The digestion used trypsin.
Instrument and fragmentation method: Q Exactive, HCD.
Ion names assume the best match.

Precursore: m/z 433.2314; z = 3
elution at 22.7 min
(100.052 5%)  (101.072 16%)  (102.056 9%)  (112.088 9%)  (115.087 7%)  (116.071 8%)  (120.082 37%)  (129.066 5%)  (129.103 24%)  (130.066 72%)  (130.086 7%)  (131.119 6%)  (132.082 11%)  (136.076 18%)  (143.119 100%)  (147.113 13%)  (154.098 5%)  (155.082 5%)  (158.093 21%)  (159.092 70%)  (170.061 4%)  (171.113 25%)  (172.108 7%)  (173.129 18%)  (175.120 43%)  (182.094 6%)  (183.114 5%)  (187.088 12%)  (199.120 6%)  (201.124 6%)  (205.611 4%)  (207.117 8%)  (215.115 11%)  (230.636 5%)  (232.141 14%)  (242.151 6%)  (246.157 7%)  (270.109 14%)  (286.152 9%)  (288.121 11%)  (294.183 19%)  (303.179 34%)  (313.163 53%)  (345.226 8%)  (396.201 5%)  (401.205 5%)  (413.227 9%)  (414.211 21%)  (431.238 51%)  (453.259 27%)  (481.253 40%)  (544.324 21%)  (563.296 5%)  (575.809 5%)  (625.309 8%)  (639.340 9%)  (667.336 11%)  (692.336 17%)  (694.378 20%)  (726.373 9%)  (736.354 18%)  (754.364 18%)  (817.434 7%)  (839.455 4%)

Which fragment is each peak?
175.120 → y(1)
232.141 → y(2)
303.179 → y(3)
431.238 → y(4)
544.324 → y(5)
817.434 → y(7)
199.120 → b(1)
313.163 → b(2)
205.611 → b(3)^2
481.253 → b(4)
667.336 → b(5)
754.364 → b(6)
158.093 → y(1)-NH3
215.115 → y(2)-NH3
286.152 → y(3)-NH3
413.227 → y(4)-H2O
414.211 → y(4)-NH3
736.354 → b(6)-H2O
453.259 → a(4)
639.340 → a(5)
726.373 → a(6)
129.066 → internal AG
173.129 → internal SL-CO
183.114 → internal SL-H2O
201.124 → internal SL
242.151 → internal LQ
101.072 → imm(Q)
112.088 → imm(R-NH3)
159.092 → imm(W)

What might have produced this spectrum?
* (+42.01)-RNPAWSLQAGR (0.90)

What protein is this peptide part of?
Heat shock protein 75 kDa, mitochondrial (TRAP1, Q12931), residues 47 to 57.

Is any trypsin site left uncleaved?
Cleavage was missed after R1, for a total of 1.